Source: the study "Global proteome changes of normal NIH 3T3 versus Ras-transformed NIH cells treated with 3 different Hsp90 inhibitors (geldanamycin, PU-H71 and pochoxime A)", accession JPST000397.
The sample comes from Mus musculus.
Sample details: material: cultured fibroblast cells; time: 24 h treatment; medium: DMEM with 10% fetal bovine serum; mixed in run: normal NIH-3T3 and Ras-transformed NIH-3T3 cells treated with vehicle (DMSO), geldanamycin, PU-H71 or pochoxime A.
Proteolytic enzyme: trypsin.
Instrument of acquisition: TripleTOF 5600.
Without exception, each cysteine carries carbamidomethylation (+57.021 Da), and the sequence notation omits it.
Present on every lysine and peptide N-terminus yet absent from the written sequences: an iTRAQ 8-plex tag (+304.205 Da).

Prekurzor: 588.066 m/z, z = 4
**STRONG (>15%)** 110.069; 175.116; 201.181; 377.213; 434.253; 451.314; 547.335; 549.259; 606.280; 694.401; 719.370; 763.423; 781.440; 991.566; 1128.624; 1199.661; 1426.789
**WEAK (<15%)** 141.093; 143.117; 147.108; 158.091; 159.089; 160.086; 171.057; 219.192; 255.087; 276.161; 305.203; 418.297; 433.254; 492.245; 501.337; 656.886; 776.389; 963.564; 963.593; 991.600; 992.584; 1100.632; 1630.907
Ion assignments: 175.116: y1 +R; 276.161: y2 +T; 377.213: y3 +T; 492.245: y4 +D; 549.259: y5 +G; 606.280: y6 +G; 719.370: y7 +I; 776.389: y8 +G; 434.253: b1 +E; 547.335: b2 +L; 694.401: b3 +F; 781.440: b4 +S; 991.566: b6 +PL; 1128.624: b7 +H; 1199.661: b8 +A; 656.886: b9²⁺ +L; 1426.789: b10 +N; 1630.907: b12 +FG; 158.091: y1-NH3; 763.423: b4-H2O; 1100.632: a7; 110.069: imm(H)
Plausible peptides:
- ELFSPLHALNFGIGGDTTR (prob. 0.99)
Modified residues: only the fixed ones
Calculated monoisotopic mass: 2348.2431 Da
Matched intensity: 75%
Bond coverage: 17 of 18
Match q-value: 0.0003
From protein: Platelet-activating factor acetylhydrolase IB subunit alpha2 (Pafah1b2, Q61206)
Organism: Mus musculus